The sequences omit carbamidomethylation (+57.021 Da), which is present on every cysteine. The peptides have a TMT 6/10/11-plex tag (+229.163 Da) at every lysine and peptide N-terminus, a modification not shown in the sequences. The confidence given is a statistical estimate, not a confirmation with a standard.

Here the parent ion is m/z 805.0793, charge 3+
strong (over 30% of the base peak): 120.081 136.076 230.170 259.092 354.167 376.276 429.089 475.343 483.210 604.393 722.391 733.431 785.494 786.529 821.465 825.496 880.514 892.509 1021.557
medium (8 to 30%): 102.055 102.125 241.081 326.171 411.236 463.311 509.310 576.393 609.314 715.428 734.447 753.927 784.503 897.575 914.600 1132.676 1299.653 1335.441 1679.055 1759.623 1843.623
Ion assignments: 136.076 [Imm-Y] | 376.276 [y_1] | 230.170 [intact tag] | 722.391 [b_4] | 821.465 [b_5] | 259.092 [internal EE] | 475.343 [y_2] | 733.431 [y_4] | 880.514 [y_5] | 120.081 [Imm-F] | 604.393 [y_3] | 1021.557 [b_7] | 892.509 [b_6] | 609.314 [b_3] | 102.055 [Imm-E] | 1299.653 [b_9] | 715.428 [y_4-H2O]
Best hit: SEYIVAEYDAYFEEVK
Estimated confidence: confident
Other possibilities: none
Precursor mass error: +0.8 ppm | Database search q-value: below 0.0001 | Source protein: Kalirin (Kalrn, P97924) | Protein positions: 2000-2015 | Species: Rattus norvegicus | Measured neutral mass: 2412.216 Da | Residues whose order the peaks leave open: S1-Y3, Y8-D9, A10-Y11

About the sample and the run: In terms of species, the sample is from Rattus norvegicus. The digesting enzyme was trypsin. Instrument = LTQ Orbitrap Elite.